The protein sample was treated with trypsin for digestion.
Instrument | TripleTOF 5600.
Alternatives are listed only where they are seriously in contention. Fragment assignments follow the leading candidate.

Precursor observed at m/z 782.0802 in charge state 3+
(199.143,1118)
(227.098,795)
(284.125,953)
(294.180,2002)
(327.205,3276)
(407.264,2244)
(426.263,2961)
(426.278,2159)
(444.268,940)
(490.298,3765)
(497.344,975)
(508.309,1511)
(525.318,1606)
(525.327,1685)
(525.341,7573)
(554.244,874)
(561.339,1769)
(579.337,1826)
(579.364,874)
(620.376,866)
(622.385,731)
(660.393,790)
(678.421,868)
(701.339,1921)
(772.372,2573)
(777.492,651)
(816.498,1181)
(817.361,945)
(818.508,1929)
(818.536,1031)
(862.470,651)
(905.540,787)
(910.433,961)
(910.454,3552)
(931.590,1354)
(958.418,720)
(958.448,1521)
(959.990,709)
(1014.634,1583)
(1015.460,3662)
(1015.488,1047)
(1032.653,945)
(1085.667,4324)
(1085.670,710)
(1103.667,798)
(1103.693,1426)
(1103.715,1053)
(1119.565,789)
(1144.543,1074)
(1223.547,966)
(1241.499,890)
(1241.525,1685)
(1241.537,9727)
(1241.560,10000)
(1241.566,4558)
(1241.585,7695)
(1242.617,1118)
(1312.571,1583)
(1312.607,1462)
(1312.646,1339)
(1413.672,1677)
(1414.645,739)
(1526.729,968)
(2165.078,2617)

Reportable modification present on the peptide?
No modifications to list.

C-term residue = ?
Arginine, i.e. R.

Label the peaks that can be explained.
b2 (199.143) | int PEG (284.125) | int VPP (294.180) | b3 (327.205) | int PPVI (407.264) | b4 (426.278) | a5 (497.344) | b5-NH3 (508.309) | b5 (525.341) | y4 (554.244) | b6 (622.385) | y5 (701.339) | y6 (772.372) | b8 (818.508) | y16++ (910.454) | b9 (931.590) | y7 (958.448) | y17++ (959.990) | b10-H2O (1014.634) | y8 (1015.460) | b10 (1032.653) | b11-H2O (1085.670) | b11 (1103.693) | y9 (1144.543) | y10-H2O (1223.547) | y10 (1241.560) | y11 (1312.607) | y12 (1413.672) | y13 (1526.729)

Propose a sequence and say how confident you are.
VVQVVPPVITAPEGWAFEYSR
Conf.: 99%

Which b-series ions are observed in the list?
b2, b3, b4, b5, b6, b8, b9, b10 and b11.

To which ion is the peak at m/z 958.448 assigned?
It is y7 at m/z 958.448: the last 7 residues (WAFEYSR), charge 1+.

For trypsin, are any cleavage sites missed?
No missed sites.

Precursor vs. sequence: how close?
The computed m/z is 782.0827; the error is therefore -3.2 ppm.